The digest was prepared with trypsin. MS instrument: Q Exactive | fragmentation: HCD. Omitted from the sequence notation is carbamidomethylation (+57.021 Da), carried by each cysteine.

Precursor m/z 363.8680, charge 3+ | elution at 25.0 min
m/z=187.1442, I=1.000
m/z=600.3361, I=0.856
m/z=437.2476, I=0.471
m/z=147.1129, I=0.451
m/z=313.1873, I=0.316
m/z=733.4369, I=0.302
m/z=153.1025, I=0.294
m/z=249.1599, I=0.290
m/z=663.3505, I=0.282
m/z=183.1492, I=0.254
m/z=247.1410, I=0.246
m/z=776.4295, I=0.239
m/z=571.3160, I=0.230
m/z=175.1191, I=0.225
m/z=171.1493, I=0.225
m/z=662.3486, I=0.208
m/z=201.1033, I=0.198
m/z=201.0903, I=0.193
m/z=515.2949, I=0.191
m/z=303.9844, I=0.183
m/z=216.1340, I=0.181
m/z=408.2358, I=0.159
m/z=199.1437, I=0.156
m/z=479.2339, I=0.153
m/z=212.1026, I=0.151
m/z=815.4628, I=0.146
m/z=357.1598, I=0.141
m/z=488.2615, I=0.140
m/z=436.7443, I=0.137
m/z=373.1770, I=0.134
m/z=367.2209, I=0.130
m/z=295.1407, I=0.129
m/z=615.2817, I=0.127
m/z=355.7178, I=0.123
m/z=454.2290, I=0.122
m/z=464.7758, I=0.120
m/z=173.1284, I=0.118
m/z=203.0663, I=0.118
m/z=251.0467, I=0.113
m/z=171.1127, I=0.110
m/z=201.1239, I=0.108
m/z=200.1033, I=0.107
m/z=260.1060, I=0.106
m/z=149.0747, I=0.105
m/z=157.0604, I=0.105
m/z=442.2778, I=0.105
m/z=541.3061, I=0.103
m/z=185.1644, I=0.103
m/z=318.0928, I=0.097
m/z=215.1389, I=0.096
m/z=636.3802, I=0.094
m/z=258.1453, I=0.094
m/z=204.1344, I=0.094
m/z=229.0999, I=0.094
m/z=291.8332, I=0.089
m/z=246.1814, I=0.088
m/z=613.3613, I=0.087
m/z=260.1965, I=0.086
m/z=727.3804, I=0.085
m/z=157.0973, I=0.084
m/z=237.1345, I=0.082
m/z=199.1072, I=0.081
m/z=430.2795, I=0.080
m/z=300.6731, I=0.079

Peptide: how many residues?
The peptide has 10 residues.

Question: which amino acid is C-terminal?
That is lysine (K).

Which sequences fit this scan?
PMQPGPHVVK, 0.98

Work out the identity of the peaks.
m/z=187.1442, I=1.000 [unassigned]
m/z=600.3361, I=0.856 [unassigned]
m/z=437.2476, I=0.471 [unassigned]
m/z=147.1129, I=0.451 [y1]
m/z=313.1873, I=0.316 [unassigned]
m/z=733.4369, I=0.302 [y7]
m/z=153.1025, I=0.294 [unassigned]
m/z=249.1599, I=0.290 [unassigned]
m/z=663.3505, I=0.282 [unassigned]
m/z=183.1492, I=0.254 [unassigned]
m/z=247.1410, I=0.246 [unassigned]
m/z=776.4295, I=0.239 [unassigned]
m/z=571.3160, I=0.230 [unassigned]
m/z=175.1191, I=0.225 [unassigned]
m/z=171.1493, I=0.225 [unassigned]
m/z=662.3486, I=0.208 [unassigned]
m/z=201.1033, I=0.198 [a2]
m/z=201.0903, I=0.193 [unassigned]
m/z=515.2949, I=0.191 [unassigned]
m/z=303.9844, I=0.183 [unassigned]
m/z=216.1340, I=0.181 [unassigned]
m/z=408.2358, I=0.159 [unassigned]
m/z=199.1437, I=0.156 [unassigned]
m/z=479.2339, I=0.153 [unassigned]
m/z=212.1026, I=0.151 [unassigned]
m/z=815.4628, I=0.146 [unassigned]
m/z=357.1598, I=0.141 [b3]
m/z=488.2615, I=0.140 [y9-NH3^2+]
m/z=436.7443, I=0.137 [unassigned]
m/z=373.1770, I=0.134 [b7^2+]
m/z=367.2209, I=0.130 [y7^2+]
m/z=295.1407, I=0.129 [unassigned]
m/z=615.2817, I=0.127 [unassigned]
m/z=355.7178, I=0.123 [unassigned]
m/z=454.2290, I=0.122 [unassigned]
m/z=464.7758, I=0.120 [unassigned]
m/z=173.1284, I=0.118 [y3^2+]
m/z=203.0663, I=0.118 [unassigned]
m/z=251.0467, I=0.113 [unassigned]
m/z=171.1127, I=0.110 [unassigned]
m/z=201.1239, I=0.108 [unassigned]
m/z=200.1033, I=0.107 [unassigned]
m/z=260.1060, I=0.106 [unassigned]
m/z=149.0747, I=0.105 [unassigned]
m/z=157.0604, I=0.105 [unassigned]
m/z=442.2778, I=0.105 [unassigned]
m/z=541.3061, I=0.103 [unassigned]
m/z=185.1644, I=0.103 [unassigned]
m/z=318.0928, I=0.097 [unassigned]
m/z=215.1389, I=0.096 [unassigned]
m/z=636.3802, I=0.094 [y6]
m/z=258.1453, I=0.094 [unassigned]
m/z=204.1344, I=0.094 [unassigned]
m/z=229.0999, I=0.094 [b2]
m/z=291.8332, I=0.089 [unassigned]
m/z=246.1814, I=0.088 [y2]
m/z=613.3613, I=0.087 [unassigned]
m/z=260.1965, I=0.086 [unassigned]
m/z=727.3804, I=0.085 [unassigned]
m/z=157.0973, I=0.084 [unassigned]
m/z=237.1345, I=0.082 [unassigned]
m/z=199.1072, I=0.081 [unassigned]
m/z=430.2795, I=0.080 [unassigned]
m/z=300.6731, I=0.079 [unassigned]

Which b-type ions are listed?
b2, b3 and b7.

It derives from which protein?
Filamin B (FLNB, E1BKX7), residues 420 to 429.

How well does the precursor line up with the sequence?
The theoretical value, m/z 363.8673, yields a relative error of +1.9 ppm.

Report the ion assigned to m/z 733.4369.
m/z 733.4369 is assigned as y7, that is, the last 7 residues (PGPHVVK), charge 1+.